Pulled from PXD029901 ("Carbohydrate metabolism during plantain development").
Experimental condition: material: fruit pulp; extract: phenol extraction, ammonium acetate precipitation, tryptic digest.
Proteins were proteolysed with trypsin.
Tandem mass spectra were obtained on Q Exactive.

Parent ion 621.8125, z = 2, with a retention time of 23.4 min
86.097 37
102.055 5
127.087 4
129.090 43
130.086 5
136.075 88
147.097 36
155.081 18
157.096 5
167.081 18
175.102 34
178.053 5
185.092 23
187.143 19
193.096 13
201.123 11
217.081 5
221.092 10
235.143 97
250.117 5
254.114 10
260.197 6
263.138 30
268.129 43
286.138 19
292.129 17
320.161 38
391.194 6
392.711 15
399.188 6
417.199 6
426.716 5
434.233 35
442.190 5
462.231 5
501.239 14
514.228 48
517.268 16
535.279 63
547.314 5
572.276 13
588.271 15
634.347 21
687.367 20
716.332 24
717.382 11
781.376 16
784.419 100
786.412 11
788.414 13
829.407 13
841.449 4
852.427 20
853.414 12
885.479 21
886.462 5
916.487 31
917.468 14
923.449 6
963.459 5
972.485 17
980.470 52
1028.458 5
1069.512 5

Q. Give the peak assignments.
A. {"y5+": 547.314, "y6+ +S": 634.347, "y7+ +M(ox)": 781.376, "y8+ +A": 852.427, "y8++": 426.716, "y9+ +A": 923.449, "y10+ +G": 980.470, "y11++ +Y": 572.276, "b2+ +VY": 263.138, "b3+ +G": 320.161, "b4+ +A": 391.194, "b5+ +A": 462.231, "y7-CH4SO+": 717.382, "y10-NH3+": 963.459, "a2+": 235.143, "a5+": 434.233, "internal-YGA": 292.129, "immonium Y": 136.075}

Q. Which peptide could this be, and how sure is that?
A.
1. VYGAAM(ox)STATVR - 0.99